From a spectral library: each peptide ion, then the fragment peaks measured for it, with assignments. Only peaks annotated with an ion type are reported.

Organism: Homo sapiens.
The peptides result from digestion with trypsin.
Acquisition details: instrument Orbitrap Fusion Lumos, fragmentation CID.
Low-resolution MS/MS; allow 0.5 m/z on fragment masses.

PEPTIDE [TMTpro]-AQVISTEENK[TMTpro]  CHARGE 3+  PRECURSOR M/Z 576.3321
<pre>
402.1, 15 b5^2
451.2, 72 y1
452.2, 19 y1 isotope
462.9, 20 y5^2
506.4, 22 y6^2
508.2, 100 b7-H2O^2
570.2, 74 parent-H2O^3
603.3, 13 b3
694.3, 28 y3
716.4, 48 b4
803.4, 11 b5
904.5, 12 b6
</pre>
How sure: 0.99

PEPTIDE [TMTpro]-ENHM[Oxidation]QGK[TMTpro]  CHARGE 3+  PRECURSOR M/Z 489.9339
<pre>
343.2, 21 b3^2
416.7, 33 b4^2
434.1, 12 b1
451.1, 13 y1
471.8, 60 b5-H2O^2
480.9, 100 b5^2
484.1, 92 parent-H2O^3
517.8, 23 y6^2
548.1, 5 b2
636.3, 26 y3
685.2, 15 b3
</pre>
How sure: 0.98

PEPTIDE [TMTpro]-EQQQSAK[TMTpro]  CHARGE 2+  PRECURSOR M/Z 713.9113
<pre>
434.1, 22 b1
451.2, 28 y1
522.3, 7 y2
562.2, 15 b2
609.3, 21 y3
690.2, 18 b3
691.1, 6 b3 isotope
705.1, 100 parent-H2O^2
737.3, 11 y4
818.4, 17 b4
848.4, 5 y5-NH3
865.3, 12 y5
976.3, 24 b6
993.6, 20 y6
</pre>
How sure: 0.99